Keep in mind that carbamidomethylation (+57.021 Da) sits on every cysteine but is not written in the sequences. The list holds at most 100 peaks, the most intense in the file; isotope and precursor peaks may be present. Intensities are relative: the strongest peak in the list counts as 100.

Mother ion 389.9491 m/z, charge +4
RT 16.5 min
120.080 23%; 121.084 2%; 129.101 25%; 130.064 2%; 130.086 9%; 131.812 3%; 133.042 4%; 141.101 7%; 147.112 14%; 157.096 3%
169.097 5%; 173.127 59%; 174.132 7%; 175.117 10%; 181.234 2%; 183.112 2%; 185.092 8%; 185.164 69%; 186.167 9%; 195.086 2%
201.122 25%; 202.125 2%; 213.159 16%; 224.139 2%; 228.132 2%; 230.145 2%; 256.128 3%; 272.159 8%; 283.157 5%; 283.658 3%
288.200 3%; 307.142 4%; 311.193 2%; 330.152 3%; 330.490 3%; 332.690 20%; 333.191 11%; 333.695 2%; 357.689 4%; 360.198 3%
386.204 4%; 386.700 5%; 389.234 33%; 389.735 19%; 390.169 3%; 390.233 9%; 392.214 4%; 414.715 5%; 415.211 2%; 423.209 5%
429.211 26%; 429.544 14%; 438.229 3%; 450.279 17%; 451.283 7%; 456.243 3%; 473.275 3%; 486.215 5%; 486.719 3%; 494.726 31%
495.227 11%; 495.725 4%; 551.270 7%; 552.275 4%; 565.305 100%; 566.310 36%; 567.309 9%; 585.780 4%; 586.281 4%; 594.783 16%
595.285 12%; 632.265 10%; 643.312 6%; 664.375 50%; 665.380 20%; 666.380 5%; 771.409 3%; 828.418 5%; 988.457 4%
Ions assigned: 147.112: y1; 771.409: y6; 386.204: y6^2+; 828.418: y7; 414.715: y7^2+; 988.457: y8; 494.726: y8^2+; 330.152: y8^3+; 551.270: y9^2+; 594.783: y10^2+; 643.312: y11^2+; 429.211: y11^3+; 201.122: b2; 272.159: b3; 456.243: b5; 129.101: y1-18; 130.086: y1-17; 486.215: y8-17^2+; 585.780: y10-18^2+; 586.281: y10-17^2+; 183.112: b2-18; 438.229: b5-18; 173.127: a2; 256.128: internal APS; 133.042: imm(C(cam)); 174.132: a2 13C; 202.125: b2 13C; 429.544: y11^3+ 13C; 486.719: y8-17^2+ 13C; 495.227: y8^2+ 13C; 495.725: y8^2+ 13C2; 595.285: y10^2+ 13C
Candidates, best first:
  SLAPSICGHEETKK (99%)
Modified residues: only the fixed ones
Error: +0.5 ppm
Share of listed intensity explained: 37%
Backbone bonds with an ion: 8 of 13
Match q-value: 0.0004
Species: Caenorhabditis elegans
Order not fixed by the main ion series: S1-L2, H9-K13

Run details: The biological source of the sample is Caenorhabditis elegans. Experimental condition: material: embryos; treatment: heat stress (26 °C); extract: GFP-Trap immunoprecipitation. enzyme=trypsin. The measurements used Orbitrap Exploris 480 as the mass spectrometer and HCD for fragmentation.